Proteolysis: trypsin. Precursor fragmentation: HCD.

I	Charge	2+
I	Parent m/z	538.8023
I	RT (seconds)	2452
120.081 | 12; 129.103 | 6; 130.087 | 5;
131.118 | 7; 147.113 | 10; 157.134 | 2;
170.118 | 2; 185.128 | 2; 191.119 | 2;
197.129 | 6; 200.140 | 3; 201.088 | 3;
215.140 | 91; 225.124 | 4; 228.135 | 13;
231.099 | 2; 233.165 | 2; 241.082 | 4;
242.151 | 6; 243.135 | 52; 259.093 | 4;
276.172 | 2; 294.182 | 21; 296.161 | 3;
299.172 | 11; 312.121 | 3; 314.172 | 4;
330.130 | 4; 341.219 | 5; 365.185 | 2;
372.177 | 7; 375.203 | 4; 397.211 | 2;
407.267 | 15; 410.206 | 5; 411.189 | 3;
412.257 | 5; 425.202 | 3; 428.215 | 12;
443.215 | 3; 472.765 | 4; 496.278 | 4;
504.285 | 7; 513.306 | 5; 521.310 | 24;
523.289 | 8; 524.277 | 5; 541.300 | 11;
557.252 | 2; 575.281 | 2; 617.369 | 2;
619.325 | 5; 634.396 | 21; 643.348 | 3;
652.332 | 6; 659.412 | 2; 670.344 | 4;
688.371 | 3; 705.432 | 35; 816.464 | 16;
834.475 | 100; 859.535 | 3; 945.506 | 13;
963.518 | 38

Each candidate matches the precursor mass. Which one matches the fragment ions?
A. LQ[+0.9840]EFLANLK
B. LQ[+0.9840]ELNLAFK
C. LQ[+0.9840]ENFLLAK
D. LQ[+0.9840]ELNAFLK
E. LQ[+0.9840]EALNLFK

E

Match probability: 0.99
Assignments: 120.081 immonium F; 129.103 y1-H2O+; 130.087 y1-NH3+; 147.113 y1+; 157.134 int. AL-CO; 185.128 int. AL; 200.140 int. LN-CO; 201.088 int. EA; 215.140 a2+; 225.124 b2-H2O+; 228.135 int. LN; 231.099 int. Q[+0.9840]E-CO; 241.082 int. Q[+0.9840]E-H2O; 243.135 b2+; 259.093 int. Q[+0.9840]E; 276.172 y2-H2O+; 294.182 y2+; 296.161 int. EAL-H2O; 299.172 int. ALN; 312.121 int. Q[+0.9840]EA-H2O; 314.172 int. EAL; 330.130 int. Q[+0.9840]EA; 341.219 int. LNL; 372.177 b3+; 375.203 int. NLF; 407.267 y3+; 412.257 int. ALNL; 425.202 b4-H2O+; 428.215 int. EALN; 443.215 b4+; 504.285 y4-NH3+; 521.310 y4+; 617.369 y5-NH3+; 634.396 y5+; 652.332 b6-H2O+; 670.344 b6+; 705.432 y6+; 816.464 y7-H2O+; 834.475 y7+; 945.506 y8-H2O+; 963.518 y8+